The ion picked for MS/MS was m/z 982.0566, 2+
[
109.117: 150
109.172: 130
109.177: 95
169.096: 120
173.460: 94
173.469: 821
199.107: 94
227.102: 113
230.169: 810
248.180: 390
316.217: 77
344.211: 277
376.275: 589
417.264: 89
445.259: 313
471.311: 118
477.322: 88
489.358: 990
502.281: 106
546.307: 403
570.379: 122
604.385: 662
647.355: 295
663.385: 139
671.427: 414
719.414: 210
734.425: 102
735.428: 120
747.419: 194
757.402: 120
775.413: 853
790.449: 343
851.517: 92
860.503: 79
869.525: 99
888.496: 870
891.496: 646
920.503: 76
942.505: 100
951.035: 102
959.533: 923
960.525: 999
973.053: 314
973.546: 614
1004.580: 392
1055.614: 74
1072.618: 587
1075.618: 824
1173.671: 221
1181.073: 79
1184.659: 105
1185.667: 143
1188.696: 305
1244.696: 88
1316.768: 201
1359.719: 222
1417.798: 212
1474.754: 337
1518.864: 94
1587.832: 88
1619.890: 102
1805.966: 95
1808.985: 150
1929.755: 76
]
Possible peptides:
- (+229.16)-NTTTQIAITADDLK(+229.16) [firm, 99%]
Mods: a TMT 6/10/11-plex tag on the N-terminus and a TMT 6/10/11-plex tag on K14
Formula: C79[13C]8H149N19[15N]2O29
Theoretical neutral mass: 1962.1039 Da
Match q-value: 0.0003
Protein match: MMS19 nucleotide excision repair protein (CTHT_0009200, G0S092)
Marked peaks:
whole tag: 230.169
a1: 316.217
b1: 344.211
y1: 376.275
a2: 417.264
b2: 445.259
y2: 489.358
b3: 546.307
y3: 604.385
b4: 647.355
y4: 719.414
a5: 747.419
b5-18: 757.402
b5: 775.413
y5: 790.449
a6: 860.503
b6: 888.496
y6: 891.496
b7-17: 942.505
b7: 959.533
parent-18(2+): 973.053
parent-17(2+): 973.546
y7: 1004.580
b8: 1072.618
y8: 1075.618
b9: 1173.671
y9: 1188.696
b10: 1244.696
y10: 1316.768
b11: 1359.719
y11: 1417.798
b12: 1474.754
y12: 1518.864
b13: 1587.832
y13: 1619.890

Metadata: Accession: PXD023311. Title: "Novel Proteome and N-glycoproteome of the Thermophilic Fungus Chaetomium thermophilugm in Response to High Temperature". The sample material stems from Thermochaetoides thermophila. The study asks how the thermophilic fungus Chaetomium thermophilum adapts to high temperature. Mycelia grown for 3 days at the minimum, optimum and maximum growth temperatures (30, 50 and 55 °C) were compared by TMT-labelled quantitative proteomics and HILIC-enriched N-glycoproteomics. Recorded for this sample: strain: CGMCC 3.17990; material: mycelium; medium: CCM medium; time: 3 days growth; temperature: 30, 50 and 55 °C mixed in one TMT set; fraction: 17. Digestion enzyme: trypsin. Note that the data were acquired on Q Exactive Plus with HCD fragmentation.